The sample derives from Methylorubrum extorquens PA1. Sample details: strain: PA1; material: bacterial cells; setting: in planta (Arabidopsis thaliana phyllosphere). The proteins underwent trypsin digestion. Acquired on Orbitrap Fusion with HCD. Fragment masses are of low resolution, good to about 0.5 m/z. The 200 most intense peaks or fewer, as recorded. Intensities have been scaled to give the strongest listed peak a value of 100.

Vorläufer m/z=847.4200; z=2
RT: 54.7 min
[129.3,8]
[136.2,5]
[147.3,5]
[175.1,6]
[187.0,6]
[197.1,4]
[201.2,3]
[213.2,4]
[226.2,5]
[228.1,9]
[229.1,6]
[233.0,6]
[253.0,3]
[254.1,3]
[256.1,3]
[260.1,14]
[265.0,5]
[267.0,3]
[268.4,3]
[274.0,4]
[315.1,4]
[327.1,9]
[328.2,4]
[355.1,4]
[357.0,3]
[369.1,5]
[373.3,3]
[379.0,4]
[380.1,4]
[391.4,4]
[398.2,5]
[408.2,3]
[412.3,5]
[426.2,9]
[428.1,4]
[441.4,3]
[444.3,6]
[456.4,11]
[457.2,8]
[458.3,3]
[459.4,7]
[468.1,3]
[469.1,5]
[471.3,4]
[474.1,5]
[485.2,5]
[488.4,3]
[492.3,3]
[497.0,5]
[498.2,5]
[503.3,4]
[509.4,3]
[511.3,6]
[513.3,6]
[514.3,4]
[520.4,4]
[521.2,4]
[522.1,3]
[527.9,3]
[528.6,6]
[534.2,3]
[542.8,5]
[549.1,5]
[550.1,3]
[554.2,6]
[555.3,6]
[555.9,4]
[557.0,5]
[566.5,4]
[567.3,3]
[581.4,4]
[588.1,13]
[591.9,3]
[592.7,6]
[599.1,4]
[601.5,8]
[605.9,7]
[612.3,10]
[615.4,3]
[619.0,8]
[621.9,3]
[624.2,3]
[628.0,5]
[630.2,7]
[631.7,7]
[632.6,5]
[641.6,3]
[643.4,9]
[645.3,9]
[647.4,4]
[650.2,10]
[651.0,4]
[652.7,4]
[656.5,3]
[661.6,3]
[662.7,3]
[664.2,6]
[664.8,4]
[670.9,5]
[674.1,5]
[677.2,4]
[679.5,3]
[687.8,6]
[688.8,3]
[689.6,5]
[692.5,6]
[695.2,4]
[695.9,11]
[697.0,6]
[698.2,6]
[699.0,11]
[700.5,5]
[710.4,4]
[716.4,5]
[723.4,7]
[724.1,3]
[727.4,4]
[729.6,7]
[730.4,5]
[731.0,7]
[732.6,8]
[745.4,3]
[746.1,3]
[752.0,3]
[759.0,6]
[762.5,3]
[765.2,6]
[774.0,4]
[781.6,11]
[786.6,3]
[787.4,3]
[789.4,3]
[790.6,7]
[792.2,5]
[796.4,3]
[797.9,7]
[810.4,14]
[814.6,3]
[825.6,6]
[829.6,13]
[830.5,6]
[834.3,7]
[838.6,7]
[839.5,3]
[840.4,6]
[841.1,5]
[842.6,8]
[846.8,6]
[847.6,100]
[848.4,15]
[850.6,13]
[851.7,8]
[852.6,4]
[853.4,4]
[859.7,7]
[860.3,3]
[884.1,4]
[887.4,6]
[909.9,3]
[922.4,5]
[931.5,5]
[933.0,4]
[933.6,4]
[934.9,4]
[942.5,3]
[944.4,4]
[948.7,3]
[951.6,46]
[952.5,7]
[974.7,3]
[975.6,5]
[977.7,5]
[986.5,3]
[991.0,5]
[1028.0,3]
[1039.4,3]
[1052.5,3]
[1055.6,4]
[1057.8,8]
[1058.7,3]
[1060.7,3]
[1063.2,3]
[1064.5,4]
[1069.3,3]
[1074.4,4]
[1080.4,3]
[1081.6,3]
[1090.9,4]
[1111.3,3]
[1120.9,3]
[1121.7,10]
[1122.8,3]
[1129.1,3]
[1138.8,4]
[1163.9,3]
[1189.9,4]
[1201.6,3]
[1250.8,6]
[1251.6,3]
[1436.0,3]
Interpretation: VAGSEEGITSLQM[Oxidation]DIK
Confidence in the match: almost certain
Competing matches: none
Molecular formula: C70H120N18O28S
Calculated mass: 1692.8240 Da
Mass error: +0.8 ppm
Share of listed intensity explained: 16%
Bond coverage: 11 of 15
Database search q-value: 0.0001
Protein match: Polyribonucleotide nucleotidyltransferase (pnp, A9W8P8)
Location: 496-511
Neutral mass: 1692.825 Da
Order taken from the database: V1-G3, Q12-D14
Explained peaks: y1 = 147.3 | b3 = 228.1 | y2 = 260.1 | b4 = 315.1 | b5-H2O = 426.2 | b5 = 444.3 | b7-H2O = 612.3 | b7 = 630.2 | y5 = 650.2 | y6-H2O = 745.4 | precursor-H2O²⁺ = 838.6 | y7 = 850.6 | y7 isotope = 851.7 | b10 = 931.5 | y8 = 951.6 | y8 isotope = 952.5 | y9 = 1064.5 | y10 = 1121.7 | y10 isotope = 1122.8 | y11 = 1250.8